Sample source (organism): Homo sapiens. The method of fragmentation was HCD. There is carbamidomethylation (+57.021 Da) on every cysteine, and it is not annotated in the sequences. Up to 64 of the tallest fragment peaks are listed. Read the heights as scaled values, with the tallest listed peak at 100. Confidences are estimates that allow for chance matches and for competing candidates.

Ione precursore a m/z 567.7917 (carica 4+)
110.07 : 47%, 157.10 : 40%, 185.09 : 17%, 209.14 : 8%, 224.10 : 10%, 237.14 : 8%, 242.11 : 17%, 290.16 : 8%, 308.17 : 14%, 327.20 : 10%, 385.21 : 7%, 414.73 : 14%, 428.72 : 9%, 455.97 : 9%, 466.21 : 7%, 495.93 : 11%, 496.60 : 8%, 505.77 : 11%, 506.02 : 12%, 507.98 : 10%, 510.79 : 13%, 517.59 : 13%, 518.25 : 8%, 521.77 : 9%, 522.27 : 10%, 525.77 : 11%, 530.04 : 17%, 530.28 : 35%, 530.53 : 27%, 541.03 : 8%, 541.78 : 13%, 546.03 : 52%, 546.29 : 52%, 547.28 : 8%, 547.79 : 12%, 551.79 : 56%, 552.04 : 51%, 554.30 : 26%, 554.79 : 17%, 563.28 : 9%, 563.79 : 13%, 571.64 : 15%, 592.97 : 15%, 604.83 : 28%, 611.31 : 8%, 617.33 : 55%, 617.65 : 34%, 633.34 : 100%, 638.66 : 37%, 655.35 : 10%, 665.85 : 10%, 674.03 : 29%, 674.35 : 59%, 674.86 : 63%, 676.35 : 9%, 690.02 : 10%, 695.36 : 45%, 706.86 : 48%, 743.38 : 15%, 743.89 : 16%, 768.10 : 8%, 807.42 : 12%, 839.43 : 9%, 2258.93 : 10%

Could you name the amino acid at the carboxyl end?
Arginine (R).

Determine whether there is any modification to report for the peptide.
Yes. Present: oxidation on M9.

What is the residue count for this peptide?
Number of residues: 21.

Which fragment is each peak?
y9²⁺	510.79
y10²⁺ +S	554.30
y11²⁺ +T	604.83
y12²⁺ +G	633.34
y13²⁺ +M(ox)	706.86
y15²⁺ +QH	839.43
y16³⁺ +V	592.97
y17³⁺ +H	638.66
y18³⁺ +L	676.35
y19³⁺ +G	695.36
y20⁴⁺ +P	546.03
b2 +SP	185.09
b3 +G	242.11
b8²⁺	428.72
y13-CH4SO²⁺	674.86
y15-CH4SO²⁺	807.42
b3-H2O	224.10
a2	157.10
prec-CH4SO⁴⁺	551.79
prec-H2O⁴⁺	563.28
int GLH	308.17
H immonium	110.07
y20⁴⁺ isotope	546.29
prec-CH4SO⁴⁺ isotope	552.04

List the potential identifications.
SPGLHVQHM(ox)GTSHGITRPSPR
Confidence: 0.99
Also possible: none close